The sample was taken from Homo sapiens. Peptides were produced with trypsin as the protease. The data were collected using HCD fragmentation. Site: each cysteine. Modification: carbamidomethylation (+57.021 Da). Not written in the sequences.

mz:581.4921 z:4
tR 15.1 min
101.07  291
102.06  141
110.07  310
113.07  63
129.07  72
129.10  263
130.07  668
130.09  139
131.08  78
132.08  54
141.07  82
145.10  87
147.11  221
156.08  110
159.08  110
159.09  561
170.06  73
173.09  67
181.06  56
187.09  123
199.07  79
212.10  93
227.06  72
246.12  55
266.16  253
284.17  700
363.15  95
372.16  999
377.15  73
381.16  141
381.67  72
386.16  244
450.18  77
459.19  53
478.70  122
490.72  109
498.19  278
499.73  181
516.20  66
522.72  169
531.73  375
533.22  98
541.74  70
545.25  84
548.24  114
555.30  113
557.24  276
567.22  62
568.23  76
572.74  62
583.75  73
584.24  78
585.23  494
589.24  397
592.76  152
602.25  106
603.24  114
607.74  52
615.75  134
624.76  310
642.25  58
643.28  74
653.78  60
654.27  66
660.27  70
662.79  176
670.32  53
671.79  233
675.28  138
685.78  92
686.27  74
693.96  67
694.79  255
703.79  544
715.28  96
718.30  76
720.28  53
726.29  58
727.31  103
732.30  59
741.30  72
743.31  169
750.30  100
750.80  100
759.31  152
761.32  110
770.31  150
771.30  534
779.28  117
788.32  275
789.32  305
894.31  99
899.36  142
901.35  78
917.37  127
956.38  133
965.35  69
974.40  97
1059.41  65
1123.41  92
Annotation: y1 = 147.11; y2 = 284.17; y4 = 555.30; y5 = 670.32; y9^2 = 531.73; y10^2 = 589.24; y11^2 = 624.76; y12^2 = 675.28; y13^2 = 703.79; b4 = 516.20; b5 = 603.24; b6 = 789.32; b7 = 917.37; b7^2 = 459.19; b8 = 974.40; b17^3 = 642.25; y1-H2O = 129.10; y1-NH3 = 130.09; y2-H2O = 266.16; y9-CH4SO^2 = 499.73; y9-H2O^2 = 522.72; y11-CH4SO^2 = 592.76; y11-H2O^2 = 615.75; y12-CH4SO^2 = 643.28; y13-CH4SO^2 = 671.79; y13-H2O^2 = 694.79; y14-NH3^2 = 759.31; b2-H2O = 227.06; b4-H2O = 498.19; b5-H2O = 585.23; b6-H2O = 771.30; b6-H2O^2 = 386.16; b7-H2O = 899.36; b7-H2O^2 = 450.18; b8-H2O = 956.38; b8-H2O^2 = 478.70; a1 = 102.06; a6 = 761.32; int. GT-CO = 131.08; int. GT-H2O = 141.07; int. TA-CO = 145.10; int. GT = 159.08; int. TA = 173.09; int. DRSW = 545.25; immonium Q = 101.07; immonium H = 110.07; immonium W = 159.09
Peptide candidates:
#1 EDDRSWQGTADGGMM(ox)DRDHK: 50%
#2 EDDRSWQGTADGGM(ox)MDRDHK: 45%
Protein: Scaffold attachment factor B1 (SAFB, Q15424) | Position in protein: 828-847 | Organism: Homo sapiens | Observed mass: 2321.939 Da